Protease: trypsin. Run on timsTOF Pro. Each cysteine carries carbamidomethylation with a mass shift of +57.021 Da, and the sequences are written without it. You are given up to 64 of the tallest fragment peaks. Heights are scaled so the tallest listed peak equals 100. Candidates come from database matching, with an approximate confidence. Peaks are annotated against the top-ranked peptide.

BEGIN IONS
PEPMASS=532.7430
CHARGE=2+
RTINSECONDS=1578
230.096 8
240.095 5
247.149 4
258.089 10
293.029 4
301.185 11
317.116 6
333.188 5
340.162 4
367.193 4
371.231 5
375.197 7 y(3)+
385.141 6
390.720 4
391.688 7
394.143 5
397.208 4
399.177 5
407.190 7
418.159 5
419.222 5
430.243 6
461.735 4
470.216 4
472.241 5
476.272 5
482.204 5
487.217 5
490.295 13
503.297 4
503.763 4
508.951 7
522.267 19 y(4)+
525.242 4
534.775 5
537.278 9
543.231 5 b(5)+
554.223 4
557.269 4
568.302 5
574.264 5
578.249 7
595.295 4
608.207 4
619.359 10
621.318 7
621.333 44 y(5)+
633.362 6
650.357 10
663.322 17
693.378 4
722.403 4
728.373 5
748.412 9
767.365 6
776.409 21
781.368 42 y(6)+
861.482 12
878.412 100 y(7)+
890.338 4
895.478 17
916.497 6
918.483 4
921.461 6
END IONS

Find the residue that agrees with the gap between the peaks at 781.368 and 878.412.
A gap of 97.044 fits proline (P), residue mass 97.053.

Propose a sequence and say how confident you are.
GEPCVFEAR
Certainty: 0.99
Alternative assignments: n/a